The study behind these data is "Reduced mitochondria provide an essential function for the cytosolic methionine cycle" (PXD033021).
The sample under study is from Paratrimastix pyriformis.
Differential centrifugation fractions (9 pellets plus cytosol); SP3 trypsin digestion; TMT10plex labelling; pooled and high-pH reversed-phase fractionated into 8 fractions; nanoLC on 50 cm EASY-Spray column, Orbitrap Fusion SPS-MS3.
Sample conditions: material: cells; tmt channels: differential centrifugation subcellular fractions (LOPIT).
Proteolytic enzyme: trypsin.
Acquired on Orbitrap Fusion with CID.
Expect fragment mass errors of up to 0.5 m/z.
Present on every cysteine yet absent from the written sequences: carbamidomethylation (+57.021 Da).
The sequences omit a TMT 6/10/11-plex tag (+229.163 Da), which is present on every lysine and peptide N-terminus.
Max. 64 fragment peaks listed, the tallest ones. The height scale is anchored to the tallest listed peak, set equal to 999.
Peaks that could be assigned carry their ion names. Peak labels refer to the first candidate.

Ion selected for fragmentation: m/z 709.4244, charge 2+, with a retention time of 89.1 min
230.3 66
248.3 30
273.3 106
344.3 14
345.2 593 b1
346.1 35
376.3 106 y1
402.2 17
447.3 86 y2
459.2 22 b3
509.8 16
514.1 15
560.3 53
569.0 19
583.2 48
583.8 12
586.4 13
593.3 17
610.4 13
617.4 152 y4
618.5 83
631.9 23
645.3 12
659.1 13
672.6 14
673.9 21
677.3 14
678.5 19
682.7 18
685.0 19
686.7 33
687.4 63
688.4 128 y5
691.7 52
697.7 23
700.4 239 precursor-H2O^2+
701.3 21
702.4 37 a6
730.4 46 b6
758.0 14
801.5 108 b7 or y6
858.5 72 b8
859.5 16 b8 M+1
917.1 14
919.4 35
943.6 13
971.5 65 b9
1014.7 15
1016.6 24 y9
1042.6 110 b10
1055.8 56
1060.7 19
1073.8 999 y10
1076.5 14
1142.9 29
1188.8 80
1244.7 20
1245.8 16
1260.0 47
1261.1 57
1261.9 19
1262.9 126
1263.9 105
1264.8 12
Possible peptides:
* N[Deamidated]GGTGIAGLAK - 99%
Calculated mass: 1416.8342 Da
Precursor error: +0.0 ppm
Explained intensity: 64%
Cleavages seen: 8 of 10
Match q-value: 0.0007
Precursor neutral mass: 1416.834 Da
Order taken from the database: T4-I6